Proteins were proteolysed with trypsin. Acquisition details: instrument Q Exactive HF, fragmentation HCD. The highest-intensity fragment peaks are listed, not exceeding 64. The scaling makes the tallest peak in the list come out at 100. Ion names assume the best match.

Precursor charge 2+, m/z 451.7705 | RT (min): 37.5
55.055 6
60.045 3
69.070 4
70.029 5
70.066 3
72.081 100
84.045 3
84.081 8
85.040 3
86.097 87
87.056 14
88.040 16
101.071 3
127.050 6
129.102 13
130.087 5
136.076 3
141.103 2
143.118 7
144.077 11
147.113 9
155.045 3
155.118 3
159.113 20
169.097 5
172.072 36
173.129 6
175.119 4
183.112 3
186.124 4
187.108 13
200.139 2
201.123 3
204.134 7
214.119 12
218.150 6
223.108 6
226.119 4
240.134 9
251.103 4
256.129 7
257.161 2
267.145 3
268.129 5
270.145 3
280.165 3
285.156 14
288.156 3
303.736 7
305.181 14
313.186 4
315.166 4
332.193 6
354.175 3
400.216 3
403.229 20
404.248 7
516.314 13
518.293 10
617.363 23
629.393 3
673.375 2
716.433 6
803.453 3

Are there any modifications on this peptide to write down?
No, there is none to report.

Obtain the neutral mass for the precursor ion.
901.526 Da, which is the difference m/z − 1.00728 multiplied by 2.

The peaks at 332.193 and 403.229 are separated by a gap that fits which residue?
Here the gap is 71.036, a match for alanine (A) with its residue mass of 71.037.

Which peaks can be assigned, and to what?
y1 +K (147.113), y2 +G (204.134), y3 +Q (332.193), y4 +A (403.229), y5 +I (516.314), y6 +L (629.393), y7 +S (716.433), b2 +VS (187.108), y1-H2O (129.102), y1-NH3 (130.087), y2-H2O (186.124), y3-NH3 (315.166), b2-H2O (169.097), b3-H2O (256.129), a2 (159.113), internal SL-CO (173.129), internal SL-H2O (183.112), internal SL (201.123), internal SSL-H2O (270.145), internal SSL (288.156), internal IAQ (313.186), Imm-S (60.045), Imm-V (72.081), Imm-Q-NH3 (84.045), Imm-K-NH3 (84.081), Imm-L/I (86.097), Imm-Q (101.071)

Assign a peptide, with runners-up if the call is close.
- VSSLIAQGK	firm

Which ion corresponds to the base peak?
Peak at m/z 72.081, assigned Imm-V: the immonium ion of valine.

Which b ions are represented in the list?
b2.

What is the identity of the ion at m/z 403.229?
The peak at m/z 403.229 is the ion y4, which here means the last 4 residues (AQGK), charge 1+.